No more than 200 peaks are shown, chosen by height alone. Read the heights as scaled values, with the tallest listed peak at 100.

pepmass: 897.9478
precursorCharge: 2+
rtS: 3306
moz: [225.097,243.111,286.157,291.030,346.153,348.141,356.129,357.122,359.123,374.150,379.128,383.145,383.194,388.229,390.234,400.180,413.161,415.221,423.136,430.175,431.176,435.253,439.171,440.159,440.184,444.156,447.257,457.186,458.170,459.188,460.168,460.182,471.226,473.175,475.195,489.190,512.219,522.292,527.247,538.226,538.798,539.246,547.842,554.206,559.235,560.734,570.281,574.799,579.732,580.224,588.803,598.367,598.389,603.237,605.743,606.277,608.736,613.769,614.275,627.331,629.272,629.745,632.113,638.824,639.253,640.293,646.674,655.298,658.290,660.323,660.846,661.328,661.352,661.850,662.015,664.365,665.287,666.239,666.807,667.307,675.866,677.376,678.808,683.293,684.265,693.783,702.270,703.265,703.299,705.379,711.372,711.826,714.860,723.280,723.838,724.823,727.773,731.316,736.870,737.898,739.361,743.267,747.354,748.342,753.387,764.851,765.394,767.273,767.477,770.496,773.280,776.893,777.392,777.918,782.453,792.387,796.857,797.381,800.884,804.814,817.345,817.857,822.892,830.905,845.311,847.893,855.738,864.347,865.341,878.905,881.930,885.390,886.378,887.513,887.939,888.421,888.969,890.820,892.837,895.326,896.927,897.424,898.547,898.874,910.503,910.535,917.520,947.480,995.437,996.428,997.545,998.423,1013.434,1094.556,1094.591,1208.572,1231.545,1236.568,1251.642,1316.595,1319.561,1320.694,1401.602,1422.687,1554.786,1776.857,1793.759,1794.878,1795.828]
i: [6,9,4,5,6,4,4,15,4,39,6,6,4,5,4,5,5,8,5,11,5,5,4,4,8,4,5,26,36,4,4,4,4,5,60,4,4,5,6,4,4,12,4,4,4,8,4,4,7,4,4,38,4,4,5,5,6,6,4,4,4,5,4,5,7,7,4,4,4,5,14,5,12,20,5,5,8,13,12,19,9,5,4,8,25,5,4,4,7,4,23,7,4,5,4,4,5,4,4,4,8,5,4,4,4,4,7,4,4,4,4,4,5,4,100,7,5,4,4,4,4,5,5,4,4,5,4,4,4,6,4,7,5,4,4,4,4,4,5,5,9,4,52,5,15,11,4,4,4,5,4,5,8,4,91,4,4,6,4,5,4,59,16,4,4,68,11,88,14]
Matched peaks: 388.23 (y3), 598.37 (y5), 782.45 (y7), 910.50 (y8), 997.55 (y9), 1094.59 (y10), 1320.69 (y12), 660.85 (y12²⁺), 711.37 (y13²⁺), 776.89 (y14²⁺), 243.11 (b2), 374.15 (b3), 475.20 (b4), 885.39 (b8), 1013.43 (b9), 538.80 (y10-H2O²⁺), 225.10 (b2-H2O), 357.12 (b3-NH3), 457.19 (b4-H2O), 458.17 (b4-NH3), 683.29 (b6-H2O), 684.27 (b6-NH3), 995.44 (b9-H2O), 346.15 (a3), 1794.88 (precursor), 400.18 (internal SQPS), 459.19 (internal MTPE), 539.25 (internal PEPSQ), 661.35 (y12²⁺ iso1), 777.39 (y14²⁺ iso1)
Best match: QNMTPEPSQPSPLVNR (near certain)
Mass error: +4.5 ppm | Intensity explained: 46% | Bond coverage: 9 of 15 | From protein: Vacuolar transporter chaperone complex subunit 2 (vtc2, O13718) | Species: Schizosaccharomyces pombe | Observed mass: 1793.881 Da

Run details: Source species: Schizosaccharomyces pombe 927. Conditions of this sample: material: mitochondria; extract: anti-cMyc immunoprecipitate. Digestion of the proteins employed trypsin. Note that the instrument was timsTOF Pro.